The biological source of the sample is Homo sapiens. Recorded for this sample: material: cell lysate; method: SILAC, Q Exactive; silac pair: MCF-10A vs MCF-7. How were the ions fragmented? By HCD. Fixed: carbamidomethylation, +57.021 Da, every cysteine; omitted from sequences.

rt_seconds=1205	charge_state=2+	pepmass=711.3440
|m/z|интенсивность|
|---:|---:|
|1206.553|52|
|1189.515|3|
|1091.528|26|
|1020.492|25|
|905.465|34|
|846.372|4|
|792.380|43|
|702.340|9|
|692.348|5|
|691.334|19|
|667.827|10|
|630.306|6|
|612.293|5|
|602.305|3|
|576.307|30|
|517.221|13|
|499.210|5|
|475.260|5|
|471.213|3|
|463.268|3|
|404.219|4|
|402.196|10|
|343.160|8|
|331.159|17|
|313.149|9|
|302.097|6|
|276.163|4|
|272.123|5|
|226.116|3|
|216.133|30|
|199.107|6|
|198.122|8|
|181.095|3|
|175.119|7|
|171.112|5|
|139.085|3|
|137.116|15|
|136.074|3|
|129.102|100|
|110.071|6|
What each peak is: y1 +R 175.119; y2 +T 276.163; y3 +Q 404.219; y4 +A 475.260; y5 +T 576.307; y6 +D 691.334; y7 +T 792.380; y8 +L 905.465; y9 +D 1020.492; y10 +A 1091.528; y11 +D 1206.553; y12++ +K 667.827; b2 +SK 216.133; b3 +D 331.159; b4 +A 402.196; b5 +D 517.221; b6 +L 630.306; b8 +TD 846.372; b2-H2O 198.122; b2-NH3 199.107; b3-H2O 313.149; b5-H2O 499.210; b6-H2O 612.293; precursor-H2O++ 702.340; int DAD 302.097
Candidates: {"SKDADLTDTAQTR": "very strong, 99%"}
Calculated mass: 1420.6794 Da | Precursor error: -4.2 ppm | Share of listed intensity explained: 70% | Cleavages seen: 12 of 12 | Organism: Homo sapiens | Residues the ladder does not order: none